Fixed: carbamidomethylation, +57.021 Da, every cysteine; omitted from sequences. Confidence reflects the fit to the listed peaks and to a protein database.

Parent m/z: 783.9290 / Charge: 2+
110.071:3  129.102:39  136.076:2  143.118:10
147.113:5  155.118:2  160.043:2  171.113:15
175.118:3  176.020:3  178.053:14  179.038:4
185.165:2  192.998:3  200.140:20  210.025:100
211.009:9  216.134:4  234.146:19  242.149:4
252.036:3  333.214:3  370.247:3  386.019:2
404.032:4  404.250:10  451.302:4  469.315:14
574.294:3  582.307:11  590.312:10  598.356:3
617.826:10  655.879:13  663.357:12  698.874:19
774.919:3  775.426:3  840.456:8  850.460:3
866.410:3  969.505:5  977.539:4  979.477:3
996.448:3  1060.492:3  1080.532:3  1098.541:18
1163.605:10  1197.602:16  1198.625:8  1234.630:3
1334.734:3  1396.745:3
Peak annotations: 147.113 y1 | 234.146 y2 | 333.214 y3 | 404.250 y4 | 590.312 y6 | 840.456 y8 | 969.505 y9 | 1098.541 y10 | 1197.602 y11 | 663.357 y12^2 | 1396.745 y13 | 698.874 y13^2 | 171.113 b2 | 242.149 b3 | 370.247 b4 | 469.315 b5 | 598.356 b6 | 977.539 b9 | 1163.605 b11 | 582.307 b11^2 | 1234.630 b12 | 617.826 b12^2 | 129.102 y1-H2O | 216.134 y2-H2O | 1080.532 y10-H2O | 451.302 b5-H2O | 143.118 a2 | 774.919 parent-H2O^2 | 200.140 internal-AK | 110.071 immonium H | 775.426 parent-H2O^2 M+1
Candidates, best first:
1. AVAKVEEHIADAVSK: 99%
Modified residues: none | Molecular formula: C68H115N19O23 | Calculated mass: 1565.8413 Da | Explained intensity: 60% | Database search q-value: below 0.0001 | Species: Pseudomonas aeruginosa | Measured neutral mass: 1565.843 Da

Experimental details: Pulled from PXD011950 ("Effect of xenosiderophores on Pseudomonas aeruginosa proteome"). Species sampled: Pseudomonas aeruginosa PAO1. Conditions of this sample: strain: PAO1; material: cell lysate; medium: iron-starvation medium. Protease used: trypsin. Instrument: Q Exactive.